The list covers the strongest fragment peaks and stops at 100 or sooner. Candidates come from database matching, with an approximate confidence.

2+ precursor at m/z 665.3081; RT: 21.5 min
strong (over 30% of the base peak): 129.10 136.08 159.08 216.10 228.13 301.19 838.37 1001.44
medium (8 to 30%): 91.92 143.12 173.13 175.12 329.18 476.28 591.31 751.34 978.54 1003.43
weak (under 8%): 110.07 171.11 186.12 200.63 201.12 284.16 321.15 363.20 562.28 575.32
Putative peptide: TGGLYSC[Carbamidomethyl]DITSR (very strong)
PTMs: carbamidomethylation on C7 | Calculated mass: 1328.6031 Da | Explained intensity: 75% | Backbone bonds with an ion: 9 of 11 | From protein: Integrin alpha-6 (Itga6, Q61739) | Neutral mass: 1328.602 Da
Explained peaks: {"216.10": "b3", "838.37": "y7", "1001.44": "y8", "136.08": "imm(Y)", "228.13": "internal GGL", "301.19": "a4", "159.08": "b2", "175.12": "y1", "751.34": "y6", "329.18": "b4", "591.31": "y5", "143.12": "internal GL-CO", "476.28": "y4", "363.20": "y3", "171.11": "internal GL"}

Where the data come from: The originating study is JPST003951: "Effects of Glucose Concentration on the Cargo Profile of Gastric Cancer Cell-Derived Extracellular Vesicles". Sample from Mus musculus. The sample: strain: GAN-KP gastric cancer cells; material: extracellular vesicles from conditioned medium. Peptides were generated by digestion with trypsin. Analysis was carried out on Q Exactive.